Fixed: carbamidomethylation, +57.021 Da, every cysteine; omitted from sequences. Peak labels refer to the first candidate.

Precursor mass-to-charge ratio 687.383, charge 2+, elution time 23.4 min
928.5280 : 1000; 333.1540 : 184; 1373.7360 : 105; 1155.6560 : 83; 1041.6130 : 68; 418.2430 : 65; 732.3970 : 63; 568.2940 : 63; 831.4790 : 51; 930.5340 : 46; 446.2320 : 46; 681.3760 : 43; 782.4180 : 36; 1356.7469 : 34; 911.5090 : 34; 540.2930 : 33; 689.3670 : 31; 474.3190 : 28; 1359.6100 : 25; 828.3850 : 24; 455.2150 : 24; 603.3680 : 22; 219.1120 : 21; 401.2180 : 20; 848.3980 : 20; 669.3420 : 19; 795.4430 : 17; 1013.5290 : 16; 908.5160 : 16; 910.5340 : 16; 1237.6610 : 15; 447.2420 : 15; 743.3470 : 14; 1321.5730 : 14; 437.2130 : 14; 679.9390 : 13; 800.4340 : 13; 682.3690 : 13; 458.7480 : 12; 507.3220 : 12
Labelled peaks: y_8 928.53, b_3 333.15, y_10 1155.66, y_9 1041.61, internal-PVEEL 568.29, y_7 831.48, internal-PVEELI 681.38, y_8-NH3 911.51, y_5 603.37, b_2 219.11, b_9 1013.53
Possible sequences:
  FANLPVEELITK, confident, 99%
PTMs: none | Monoisotopic mass: 1372.7602 Da | Matched intensity: 66% | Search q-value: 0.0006 | Termini: one end was not made by the enzyme | Order taken from the database: F1-A2, V6-E7, E8-L9, I10-K12

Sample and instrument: The sample was digested using trypsin. Recorded on timsTOF Pro.